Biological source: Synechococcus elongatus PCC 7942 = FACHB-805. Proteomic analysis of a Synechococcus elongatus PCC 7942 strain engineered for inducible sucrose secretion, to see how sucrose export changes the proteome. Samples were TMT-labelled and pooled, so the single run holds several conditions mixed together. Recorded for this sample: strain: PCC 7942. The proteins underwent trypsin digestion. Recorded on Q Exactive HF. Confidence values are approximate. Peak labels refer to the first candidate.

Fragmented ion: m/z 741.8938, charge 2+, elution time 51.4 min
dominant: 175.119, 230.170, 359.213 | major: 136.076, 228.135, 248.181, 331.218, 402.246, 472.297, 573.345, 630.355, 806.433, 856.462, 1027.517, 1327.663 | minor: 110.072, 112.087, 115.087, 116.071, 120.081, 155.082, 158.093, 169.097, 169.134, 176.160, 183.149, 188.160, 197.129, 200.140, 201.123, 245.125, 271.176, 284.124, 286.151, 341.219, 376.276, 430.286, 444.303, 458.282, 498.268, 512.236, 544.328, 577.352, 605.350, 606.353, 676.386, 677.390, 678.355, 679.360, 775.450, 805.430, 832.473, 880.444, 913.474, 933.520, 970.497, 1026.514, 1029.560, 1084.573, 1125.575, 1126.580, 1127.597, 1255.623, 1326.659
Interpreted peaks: 175.119 -> y1; 678.355 -> y6; 359.213 -> b1; 458.282 -> b2; 605.350 -> b3; 676.386 -> b4; 805.430 -> b5; 158.093 -> y1-NH3; 245.125 -> y2-NH3; 498.268 -> y5-NH3; 331.218 -> a1; 430.286 -> a2; 577.352 -> a3; 112.087 -> imm R-NH3; 120.081 -> imm F; 136.076 -> imm Y; 230.170 -> intact tag
Possible peptides:
1. [TMT6plex]-EVFAEYGPVSR (secure, 99%)
Molecular formula: C65[13C]4H104N15[15N]O20; Calculated monoisotopic mass: 1481.7717 Da; Share of listed intensity explained: 39%; Bonds covered: 6 of 10; Neutral mass: 1481.773 Da; Residues the ladder does not order: Y6-S10